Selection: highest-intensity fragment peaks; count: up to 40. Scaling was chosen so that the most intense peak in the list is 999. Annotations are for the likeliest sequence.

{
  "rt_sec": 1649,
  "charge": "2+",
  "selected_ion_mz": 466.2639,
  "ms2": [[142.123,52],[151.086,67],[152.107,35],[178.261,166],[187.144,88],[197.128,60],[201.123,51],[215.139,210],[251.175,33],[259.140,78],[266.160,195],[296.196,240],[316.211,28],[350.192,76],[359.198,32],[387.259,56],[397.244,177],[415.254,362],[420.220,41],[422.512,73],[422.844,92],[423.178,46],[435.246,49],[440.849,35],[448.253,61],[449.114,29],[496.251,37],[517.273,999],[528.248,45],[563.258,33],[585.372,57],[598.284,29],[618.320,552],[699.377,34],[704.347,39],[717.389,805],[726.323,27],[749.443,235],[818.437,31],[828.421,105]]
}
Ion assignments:
420.22	y4+
517.27	y5+ +P
259.14	y5++
618.32	y6+ +T
717.39	y7+ +V
359.20	y7++
818.44	y8+ +T
215.14	b2+ +LT
415.25	b4+ +VT
699.38	y7-H2O+
350.19	y7-H2O++
197.13	b2-H2O+
296.20	b3-H2O+
397.24	b4-H2O+
187.14	a2+
387.26	a4+
201.12	internal TV
Rank 1: LTVTPGTSR, 99%
Modified residues: none
Precursor mass error: -0.2 ppm
Share of listed intensity explained: 71%
Backbone bonds with an ion: 5 of 8
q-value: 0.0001
Protein: Transmembrane protein 108 (TMEM108, Q6UXF1)
Taxon: Homo sapiens
Neutral mass: 930.513 Da
Order not shown by the fragments: G6-R9

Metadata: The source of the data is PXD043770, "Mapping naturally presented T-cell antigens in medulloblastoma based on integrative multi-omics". This one is from Homo sapiens. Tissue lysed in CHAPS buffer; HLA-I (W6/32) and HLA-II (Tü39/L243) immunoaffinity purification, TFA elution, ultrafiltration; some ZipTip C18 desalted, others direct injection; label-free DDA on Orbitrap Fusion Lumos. Conditions of this sample: material: brain tumor tissue; clinical group: medulloblastoma; extract: HLA class I immunoprecipitation (W6/32). No protease digestion was performed before the peptides were measured. Mass spectrometer: Orbitrap Fusion Lumos. Fragmentation method: CID.